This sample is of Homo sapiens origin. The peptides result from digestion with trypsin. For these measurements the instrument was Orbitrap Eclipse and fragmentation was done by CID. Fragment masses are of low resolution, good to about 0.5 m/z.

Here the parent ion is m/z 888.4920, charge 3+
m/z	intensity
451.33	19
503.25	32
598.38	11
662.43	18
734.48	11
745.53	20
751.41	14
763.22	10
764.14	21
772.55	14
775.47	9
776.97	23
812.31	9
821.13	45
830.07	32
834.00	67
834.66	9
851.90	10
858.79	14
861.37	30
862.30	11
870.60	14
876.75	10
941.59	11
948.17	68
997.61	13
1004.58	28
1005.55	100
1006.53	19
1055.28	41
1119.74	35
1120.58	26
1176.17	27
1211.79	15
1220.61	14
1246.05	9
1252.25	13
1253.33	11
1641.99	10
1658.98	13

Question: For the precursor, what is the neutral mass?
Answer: M = (m/z − 1.00728) × 3 = 2662.454 Da.

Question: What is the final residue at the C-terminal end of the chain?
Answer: Residue: lysine (K).

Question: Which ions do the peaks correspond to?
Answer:
- 451.33: y1
- 598.38: y2
- 745.53: y3
- 1005.55: y5
- 503.25: y5++
- 1120.58: y6
- 776.97: y7++
- 834.00: y8++
- 948.17: y10++
- 1004.58: y11++
- 1055.28: y12++
- 1119.74: y13++
- 1176.17: y14++
- 1211.79: y15++
- 997.61: b9
- 772.55: b11++
- 1658.98: b12
- 830.07: b12++
- 751.41: b7-H2O
- 821.13: b12-H2O++
- 1006.53: y5 M+1

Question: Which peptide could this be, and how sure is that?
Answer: QLALETIDINK(tmtpro)DPYFM(ox)K(tmtpro)
Match probability: 99%